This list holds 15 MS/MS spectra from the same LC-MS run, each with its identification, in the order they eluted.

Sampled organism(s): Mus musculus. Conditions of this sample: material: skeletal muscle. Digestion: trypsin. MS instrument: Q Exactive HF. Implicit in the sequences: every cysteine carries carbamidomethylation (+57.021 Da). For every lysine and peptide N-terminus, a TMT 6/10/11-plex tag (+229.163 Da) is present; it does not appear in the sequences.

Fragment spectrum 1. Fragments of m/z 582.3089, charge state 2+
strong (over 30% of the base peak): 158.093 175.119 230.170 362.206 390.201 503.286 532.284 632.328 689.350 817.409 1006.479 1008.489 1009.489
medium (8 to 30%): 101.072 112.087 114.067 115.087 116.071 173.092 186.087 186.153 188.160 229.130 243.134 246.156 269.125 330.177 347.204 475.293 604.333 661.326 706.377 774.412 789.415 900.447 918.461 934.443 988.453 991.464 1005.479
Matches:
  CLEGQTAR	99%
Modifications: only the fixed ones | Chemical formula: C44[13C]4H83N14[15N]O16S | Calculated mass: 1162.5967 Da | Bonds covered: 7 of 7 | From protein: Titin (Ttn, A2ASS6)
Ion assignments: imm. Q at 101.072, imm. R-NH3 at 112.087, y1-NH3 at 158.093, int TA at 173.092, y1 at 175.119, int GQ at 186.087, y2-NH3 at 229.130, tag ion at 230.170, int LE at 243.134, y2 at 246.156, y3-NH3 at 330.177, y3 at 347.204, a1 at 362.206, b1 at 390.201, a2 at 475.293, b2 at 503.286, y5 at 532.284, a3 at 604.333, b3 at 632.328, y6 at 661.326, b4 at 689.350, y7 at 774.412, a5 at 789.415, b5 at 817.409, b6-H2O at 900.447, b6 at 918.461

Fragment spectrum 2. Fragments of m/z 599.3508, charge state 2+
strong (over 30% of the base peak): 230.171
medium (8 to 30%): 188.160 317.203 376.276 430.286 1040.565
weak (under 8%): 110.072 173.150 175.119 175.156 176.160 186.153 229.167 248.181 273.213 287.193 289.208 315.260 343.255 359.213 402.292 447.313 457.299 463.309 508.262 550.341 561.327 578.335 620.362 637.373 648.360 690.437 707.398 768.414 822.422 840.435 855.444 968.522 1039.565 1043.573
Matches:
  SLMSSSK	99%
Modifications: only the fixed ones | Chemical formula: C45[13C]8H94N10[15N]2O16S | Calculated mass: 1196.6841 Da | Bonds covered: 6 of 6 | From protein: Proteasome adapter and scaffold protein ECM29 (Ecpas, Q6PDI5)
Ion assignments: tag ion at 230.171, a1 at 289.208, b1 at 317.203, y1 at 376.276, a2 at 402.292, b2 at 430.286, y2 at 463.309, y3 at 550.341, b3 at 561.327, a4 at 620.362, y4 at 637.373, b4 at 648.360, y5 at 768.414, b6 at 822.422

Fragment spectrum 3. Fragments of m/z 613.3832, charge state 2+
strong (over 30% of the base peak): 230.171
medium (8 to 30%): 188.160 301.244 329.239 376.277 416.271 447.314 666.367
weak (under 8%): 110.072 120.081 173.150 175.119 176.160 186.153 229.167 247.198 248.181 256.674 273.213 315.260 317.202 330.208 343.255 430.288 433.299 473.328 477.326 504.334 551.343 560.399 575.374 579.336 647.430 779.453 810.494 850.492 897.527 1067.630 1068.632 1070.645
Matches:
  VSYSLAK	99%
Modifications: only the fixed ones | Chemical formula: C51[13C]8H98N10[15N]2O15 | Calculated mass: 1224.7484 Da | Bonds covered: 6 of 6 | From protein: Golgi apparatus protein 1 (Glg1, Q61543)
Ion assignments: tag ion at 230.171, a1 at 301.244, b1 at 329.239, y1 at 376.277, b2 at 416.271, y2-NH3 at 430.288, y2 at 447.314, a3 at 551.343, y3 at 560.399, b3 at 579.336, y4 at 647.430, b4 at 666.367, b5 at 779.453, y5 at 810.494, b6 at 850.492, y6 at 897.527

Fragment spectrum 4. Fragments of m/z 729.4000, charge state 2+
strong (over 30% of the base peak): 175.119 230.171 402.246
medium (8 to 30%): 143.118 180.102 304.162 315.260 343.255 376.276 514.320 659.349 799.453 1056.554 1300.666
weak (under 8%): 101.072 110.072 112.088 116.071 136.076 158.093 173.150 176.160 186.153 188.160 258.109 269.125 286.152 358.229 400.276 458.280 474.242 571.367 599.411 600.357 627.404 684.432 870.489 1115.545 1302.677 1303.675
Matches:
  IGGGLGDAADVQR	99%
Modifications: only the fixed ones | Chemical formula: C58[13C]4H105N18[15N]O21 | Calculated mass: 1456.7837 Da | Bonds covered: 8 of 12 | From protein: Ribosomal protein S6 kinase beta-2 (Rps6kb2, Q9Z1M4)
Ion assignments: imm. Q at 101.072, imm. R-NH3 at 112.088, y1-NH3 at 158.093, y1 at 175.119, tag ion at 230.171, int DAA at 258.109, y2-NH3 at 286.152, a1 at 315.260, b1 at 343.255, b2 at 400.276, y3 at 402.246, b4 at 514.320, a5 at 599.411, b5 at 627.404, y6 at 659.349, b7 at 799.453, b8 at 870.489, b10 at 1056.554, y12 at 1115.545

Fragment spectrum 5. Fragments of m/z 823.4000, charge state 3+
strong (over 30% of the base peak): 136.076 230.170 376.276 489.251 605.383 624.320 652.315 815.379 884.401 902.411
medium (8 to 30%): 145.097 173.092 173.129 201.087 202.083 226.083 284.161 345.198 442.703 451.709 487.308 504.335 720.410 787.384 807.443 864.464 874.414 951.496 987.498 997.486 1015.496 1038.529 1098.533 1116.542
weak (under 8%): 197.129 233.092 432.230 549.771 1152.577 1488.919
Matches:
  DSGYYSLTAENSSGSDTQK	99%
Modifications: only the fixed ones | Chemical formula: C98[13C]8H164N24[15N]2O41 | Calculated mass: 2467.1756 Da | Bonds covered: 17 of 18 | From protein: Titin (Ttn, A2ASS6)
Ion assignments: imm. Y at 136.076, int TA-CO at 145.097, int TA at 173.092, int AE at 201.087, int NS at 202.083, tag ion at 230.170, b1 at 345.198, y1 at 376.276, b2 at 432.230, y2-NH3 at 487.308, b3 at 489.251, y2 at 504.335, y3 at 605.383, a4 at 624.320, b4 at 652.315, y4 at 720.410, a5 at 787.384, y5 at 807.443, b5 at 815.379, y6 at 864.464, a6 at 874.414, b6-H2O at 884.401, b6 at 902.411, y7 at 951.496, a7 at 987.498, b7-H2O at 997.486, b7 at 1015.496, y8 at 1038.529, b8-H2O at 1098.533, b8 at 1116.542, y9 at 1152.577

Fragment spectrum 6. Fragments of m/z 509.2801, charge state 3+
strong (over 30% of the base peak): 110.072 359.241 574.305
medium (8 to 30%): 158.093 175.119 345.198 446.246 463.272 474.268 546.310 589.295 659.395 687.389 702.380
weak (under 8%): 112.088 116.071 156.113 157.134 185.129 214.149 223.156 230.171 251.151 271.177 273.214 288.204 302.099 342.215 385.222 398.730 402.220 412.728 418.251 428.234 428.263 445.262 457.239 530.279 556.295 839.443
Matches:
  DTQLHLDDALR	99%
Modifications: only the fixed ones | Chemical formula: C62[13C]4H109N18[15N]O22 | Calculated mass: 1524.8099 Da | Bonds covered: 10 of 10
Ion assignments: imm. H at 110.072, imm. R-NH3 at 112.088, int AL-CO at 157.134, y1-NH3 at 158.093, y1 at 175.119, int AL at 185.129, int LH-CO at 223.156, tag ion at 230.171, int LH at 251.151, y2-NH3 at 271.177, y2 at 288.204, int DDA at 302.099, y3-NH3 at 342.215, b1 at 345.198, y3 at 359.241, b5^2 at 412.728, a2 at 418.251, b2-H2O at 428.234, b2 at 446.246, y4-NH3 at 457.239, y4 at 474.268, a3 at 546.310, b3-H2O at 556.295, b3 at 574.305, y5 at 589.295, a4 at 659.395, b4 at 687.389, y6 at 702.380, y7 at 839.443

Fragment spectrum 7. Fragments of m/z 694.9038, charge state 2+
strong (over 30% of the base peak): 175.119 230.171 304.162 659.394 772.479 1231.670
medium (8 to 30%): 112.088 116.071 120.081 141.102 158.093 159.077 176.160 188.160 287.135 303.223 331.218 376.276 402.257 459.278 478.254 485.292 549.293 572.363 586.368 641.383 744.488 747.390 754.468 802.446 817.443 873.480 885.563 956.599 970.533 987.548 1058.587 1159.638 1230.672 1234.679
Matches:
  TAGLSLLAEER	99%
Modifications: only the fixed ones | Chemical formula: C57[13C]4H106N15[15N]O20 | Calculated mass: 1387.7874 Da | Bonds covered: 10 of 10 | From protein: N-terminal Xaa-Pro-Lys N-methyltransferase 1 (Ntmt1, Q8R2U4)
Ion assignments: imm. R-NH3 at 112.088, y1-NH3 at 158.093, y1 at 175.119, tag ion at 230.171, y2-NH3 at 287.135, a1 at 303.223, y2 at 304.162, b1 at 331.218, b2 at 402.257, b3 at 459.278, b4 at 572.363, b5-H2O at 641.383, b5 at 659.394, a6 at 744.488, b6-H2O at 754.468, b6 at 772.479, y7 at 817.443, b7 at 885.563, b8 at 956.599, y9 at 987.548, y10 at 1058.587

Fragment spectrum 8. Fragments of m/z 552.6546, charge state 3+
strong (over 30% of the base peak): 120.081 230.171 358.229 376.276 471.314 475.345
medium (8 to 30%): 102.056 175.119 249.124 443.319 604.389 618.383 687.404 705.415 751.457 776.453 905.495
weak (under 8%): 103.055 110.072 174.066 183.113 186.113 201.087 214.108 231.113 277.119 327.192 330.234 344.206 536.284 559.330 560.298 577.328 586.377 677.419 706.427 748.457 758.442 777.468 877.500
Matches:
  QIFSAEFEVK	99%
Modifications: only the fixed ones | Chemical formula: C72[13C]8H124N14[15N]2O21 | Calculated mass: 1654.9336 Da | Bonds covered: 9 of 9 | From protein: Complement C3 (C3, P01027)
Ion assignments: imm. E at 102.056, imm. F at 120.081, int AE at 201.087, tag ion at 230.171, int EF-CO at 249.124, int EF at 277.119, a1 at 330.234, b1 at 358.229, y1 at 376.276, a2 at 443.319, b2 at 471.314, y2 at 475.345, y3-H2O at 586.377, y3 at 604.389, b3 at 618.383, a4 at 677.419, b4-H2O at 687.404, b4 at 705.415, a5 at 748.457, y4 at 751.457, b5-H2O at 758.442, b5 at 776.453, a6 at 877.500, b6 at 905.495

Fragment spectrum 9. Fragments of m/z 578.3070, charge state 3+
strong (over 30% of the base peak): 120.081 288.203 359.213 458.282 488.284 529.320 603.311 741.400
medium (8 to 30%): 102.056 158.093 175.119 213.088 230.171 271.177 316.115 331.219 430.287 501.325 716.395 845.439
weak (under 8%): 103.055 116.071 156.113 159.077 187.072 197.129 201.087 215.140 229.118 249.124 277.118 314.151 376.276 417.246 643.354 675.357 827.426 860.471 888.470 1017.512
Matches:
  EVAPDFELDAELR	99%
Modifications: only the fixed ones | Chemical formula: C74[13C]4H122N17[15N]O26 | Calculated mass: 1731.8882 Da | Bonds covered: 11 of 12 | From protein: Titin (Ttn, A2ASS6)
Ion assignments: imm. E at 102.056, imm. F at 120.081, y1-NH3 at 158.093, int DA-CO at 159.077, y1 at 175.119, int DA at 187.072, int AE at 201.087, int PD at 213.088, int LD at 229.118, tag ion at 230.171, int FE-CO at 249.124, y2-NH3 at 271.177, int FE at 277.118, y2 at 288.203, int DAE at 316.115, a1 at 331.219, b1 at 359.213, y3 at 417.246, a2 at 430.287, b2 at 458.282, y4 at 488.284, a3 at 501.325, b3 at 529.320, y5 at 603.311, y6 at 716.395, b5 at 741.400, y7-H2O at 827.426, y7 at 845.439, a6 at 860.471, b6 at 888.470, b7 at 1017.512

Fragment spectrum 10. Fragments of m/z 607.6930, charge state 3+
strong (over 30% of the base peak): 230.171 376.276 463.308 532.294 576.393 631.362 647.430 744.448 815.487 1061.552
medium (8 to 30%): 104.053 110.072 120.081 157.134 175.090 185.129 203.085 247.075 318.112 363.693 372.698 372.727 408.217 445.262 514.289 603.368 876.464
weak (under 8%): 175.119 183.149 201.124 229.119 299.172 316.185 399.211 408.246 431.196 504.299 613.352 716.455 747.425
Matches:
  TNSVIAMDLAISK	99%
Modifications: only the fixed ones | Chemical formula: C74[13C]8H143N17[15N]2O24S | Calculated mass: 1820.0483 Da | Bonds covered: 10 of 12 | From protein: Nidogen-1 (Nid1, P10493)
Ion assignments: imm. M at 104.053, int IA-CO at 157.134, int AM-CO at 175.090, int IA at 185.129, int IS at 201.124, int AM at 203.085, int DL at 229.119, tag ion at 230.171, int MD at 247.075, int AMD at 318.112, y1 at 376.276, int IAMD at 431.196, b2 at 445.262, y2 at 463.308, a3 at 504.299, b3 at 532.294, y3 at 576.393, a4 at 603.368, b4-H2O at 613.352, b4 at 631.362, y4 at 647.430, a5 at 716.455, b5 at 744.448, b6 at 815.487, b8 at 1061.552

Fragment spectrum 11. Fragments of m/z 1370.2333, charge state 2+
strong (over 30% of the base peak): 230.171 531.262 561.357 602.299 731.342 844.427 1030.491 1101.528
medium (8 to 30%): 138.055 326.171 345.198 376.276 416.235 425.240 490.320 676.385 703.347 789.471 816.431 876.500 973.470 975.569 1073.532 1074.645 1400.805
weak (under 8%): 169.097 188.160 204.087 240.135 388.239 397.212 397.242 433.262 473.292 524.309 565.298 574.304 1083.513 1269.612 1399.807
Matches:
  DADAEIEGAPAAPLDVVSLDANK	99%
Modifications: only the fixed ones | Chemical formula: C113[13C]8H197N27[15N]2O42 | Calculated mass: 2738.4380 Da | Bonds covered: 19 of 22 | From protein: Myomesin-1 (Myom1, Q62234)
Ion assignments: int AP at 169.097, tag ion at 230.171, int APA at 240.135, int PLD at 326.171, b1 at 345.198, y1 at 376.276, a2 at 388.239, int APLD at 397.212, b2 at 416.235, int PLDV at 425.240, y2-NH3 at 473.292, y2 at 490.320, int PLDVV at 524.309, b3 at 531.262, y3 at 561.357, int PAAPLD at 565.298, a4 at 574.304, b4 at 602.299, y4 at 676.385, a5 at 703.347, b5 at 731.342, y5 at 789.471, a6 at 816.431, b6 at 844.427, y6 at 876.500, b7 at 973.470, y7 at 975.569, b8 at 1030.491, a9 at 1073.532, y8 at 1074.645, b9-H2O at 1083.513, b9 at 1101.528, b11 at 1269.612, y11 at 1399.807, y11 iso1 at 1400.805

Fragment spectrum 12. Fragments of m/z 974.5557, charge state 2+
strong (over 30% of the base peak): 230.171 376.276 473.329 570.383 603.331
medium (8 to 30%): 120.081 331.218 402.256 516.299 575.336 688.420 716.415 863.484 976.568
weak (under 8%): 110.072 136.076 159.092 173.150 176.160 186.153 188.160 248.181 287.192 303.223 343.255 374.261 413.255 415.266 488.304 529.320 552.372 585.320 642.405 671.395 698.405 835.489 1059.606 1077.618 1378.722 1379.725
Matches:
  TANSIFLTWDPPK	99%
Modifications: only the fixed ones | Chemical formula: C86[13C]8H144N18[15N]2O24 | Calculated mass: 1947.0871 Da | Bonds covered: 11 of 12 | From protein: Titin (Ttn, A2ASS6)
Ion assignments: imm. F at 120.081, imm. W at 159.092, tag ion at 230.171, a1 at 303.223, b1 at 331.218, a2 at 374.261, y1 at 376.276, b2 at 402.256, y2 at 473.329, a3 at 488.304, b3 at 516.299, y3-H2O at 552.372, y3 at 570.383, a4 at 575.336, b4-H2O at 585.320, b4 at 603.331, a5 at 688.420, b5-H2O at 698.405, b5 at 716.415, a6 at 835.489, b6 at 863.484, b7 at 976.568, b8-H2O at 1059.606, b8 at 1077.618, b10 at 1378.722, b10 iso1 at 1379.725

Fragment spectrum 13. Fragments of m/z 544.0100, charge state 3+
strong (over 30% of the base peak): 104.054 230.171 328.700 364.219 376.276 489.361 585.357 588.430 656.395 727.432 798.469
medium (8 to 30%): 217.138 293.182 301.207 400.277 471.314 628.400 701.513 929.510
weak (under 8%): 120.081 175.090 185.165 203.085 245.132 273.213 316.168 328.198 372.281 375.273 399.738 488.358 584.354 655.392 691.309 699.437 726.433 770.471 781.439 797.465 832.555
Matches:
  AVANAAAMLVLK	99%
Modifications: only the fixed ones | Chemical formula: C68[13C]8H134N16[15N]2O18S | Calculated mass: 1629.0053 Da | Bonds covered: 11 of 11 | From protein: Talin-2 (Tln2, Q71LX4)
Ion assignments: imm. M at 104.054, int AM-CO at 175.090, int AM at 203.085, int ML-CO at 217.138, tag ion at 230.171, int ML at 245.132, a1 at 273.213, b1 at 301.207, int AML at 316.168, a2 at 372.281, y1 at 376.276, b2 at 400.277, b3 at 471.314, y2 at 489.361, b4 at 585.357, y3 at 588.430, a5 at 628.400, b5 at 656.395, a6 at 699.437, y4 at 701.513, b6 at 727.432, a7 at 770.471, b7-NH3 at 781.439, b7 at 798.469, y5 at 832.555, b8 at 929.510

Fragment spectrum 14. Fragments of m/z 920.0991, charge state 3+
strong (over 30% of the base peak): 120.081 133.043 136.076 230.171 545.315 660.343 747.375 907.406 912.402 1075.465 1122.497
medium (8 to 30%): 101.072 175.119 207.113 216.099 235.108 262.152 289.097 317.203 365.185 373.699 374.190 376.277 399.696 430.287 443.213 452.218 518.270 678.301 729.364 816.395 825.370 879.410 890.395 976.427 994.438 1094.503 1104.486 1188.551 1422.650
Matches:
  SLDDSCSQLTSFLYSFCQQSR	99%
Modifications: only the fixed ones | Chemical formula: C114[13C]4H181N30[15N]O41S2 | Calculated mass: 2757.2577 Da | Bonds covered: 17 of 20 | From protein: Glycogen [starch] synthase, muscle (Gys1, Q9Z1E4)
Ion assignments: imm. Q at 101.072, imm. F at 120.081, imm. C(cam) at 133.043, imm. Y at 136.076, y1 at 175.119, int SF-CO at 207.113, int SQ at 216.099, tag ion at 230.171, int SF at 235.108, y2 at 262.152, int CQ at 289.097, b1 at 317.203, b2 at 430.287, y4 at 518.270, b3 at 545.315, b4 at 660.343, y5 at 678.301, b5-H2O at 729.364, b5 at 747.375, y6 at 825.370, a6 at 879.410, b6 at 907.406, y7 at 912.402, b7-H2O at 976.427, b7 at 994.438, y8 at 1075.465, a8 at 1094.503, b8-H2O at 1104.486, b8 at 1122.497, y9 at 1188.551, y11 at 1422.650

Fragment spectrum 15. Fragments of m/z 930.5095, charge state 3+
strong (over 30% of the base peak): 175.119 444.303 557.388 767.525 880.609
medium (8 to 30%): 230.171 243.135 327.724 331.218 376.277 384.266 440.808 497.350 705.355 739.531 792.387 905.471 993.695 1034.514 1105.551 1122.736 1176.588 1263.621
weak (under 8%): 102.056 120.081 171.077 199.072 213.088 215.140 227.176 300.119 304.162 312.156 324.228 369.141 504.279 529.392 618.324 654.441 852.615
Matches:
  TLLPLLLESSTESAAEISSNSLER	99%
Modifications: only the fixed ones | Chemical formula: C117[13C]4H206N29[15N]O44 | Calculated mass: 2788.4909 Da | Bonds covered: 19 of 23 | From protein: E3 ubiquitin-protein ligase UBR4 (Ubr4, A2AN08)
Ion assignments: imm. E at 102.056, y1 at 175.119, int LE-CO at 215.140, int LL at 227.176, tag ion at 230.171, int LE at 243.135, y2 at 304.162, int LLP at 324.228, b1 at 331.218, b2 at 444.303, y4 at 504.279, a3 at 529.392, b3 at 557.388, y5 at 618.324, b4 at 654.441, y6 at 705.355, a5 at 739.531, b5 at 767.525, y7 at 792.387, a6 at 852.615, b6 at 880.609, y8 at 905.471, b7 at 993.695, y9 at 1034.514, y10 at 1105.551, b8 at 1122.736, y11 at 1176.588, y12 at 1263.621